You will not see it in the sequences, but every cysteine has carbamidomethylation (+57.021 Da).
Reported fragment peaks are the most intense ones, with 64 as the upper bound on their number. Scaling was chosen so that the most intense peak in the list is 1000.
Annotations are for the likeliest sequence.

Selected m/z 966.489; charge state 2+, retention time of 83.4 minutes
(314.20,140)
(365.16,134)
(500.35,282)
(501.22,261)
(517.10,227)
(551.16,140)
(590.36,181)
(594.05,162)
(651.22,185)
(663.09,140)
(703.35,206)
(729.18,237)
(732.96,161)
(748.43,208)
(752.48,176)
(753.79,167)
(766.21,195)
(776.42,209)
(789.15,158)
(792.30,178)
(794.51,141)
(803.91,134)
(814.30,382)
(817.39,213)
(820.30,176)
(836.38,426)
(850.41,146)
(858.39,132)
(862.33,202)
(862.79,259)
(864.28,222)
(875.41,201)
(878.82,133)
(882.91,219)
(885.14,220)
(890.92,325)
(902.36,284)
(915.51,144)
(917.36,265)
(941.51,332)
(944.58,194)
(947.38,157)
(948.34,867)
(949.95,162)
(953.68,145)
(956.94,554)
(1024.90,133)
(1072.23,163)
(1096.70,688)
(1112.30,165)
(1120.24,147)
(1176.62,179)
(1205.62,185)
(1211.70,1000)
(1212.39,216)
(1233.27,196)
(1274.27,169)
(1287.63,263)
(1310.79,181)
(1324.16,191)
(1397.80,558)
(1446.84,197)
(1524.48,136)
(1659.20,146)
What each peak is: 500.35 (y4), 1096.70 (y9), 1211.70 (y10), 1310.79 (y11), 1397.80 (y12), 836.38 (b8), 1176.62 (b11), 703.35 (b7-H2O), 915.51 (b9-H2O), 1287.63 (b12-NH3)
Call: ANYSVSVDPNEQQLVIR
Estimated confidence: 0.99
Elemental formula: C83H134N24O29
Calculated monoisotopic mass: 1930.9749 Da
Protein: Protein DPCD (AB1Y20_006294, A0AB34J3K3)
Location: 108-124
Protein's organism: Prymnesium parvum

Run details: Taxon: Prymnesium parvum. Sample details: strain: 12B1; material: lyophilized cell pellet; extract: tryptic peptides (urea/SDS lysate). Proteolysis: trypsin. Instrument and fragmentation method: Orbitrap Fusion, CID. Low-resolution MS/MS; allow 0.5 m/z on fragment masses.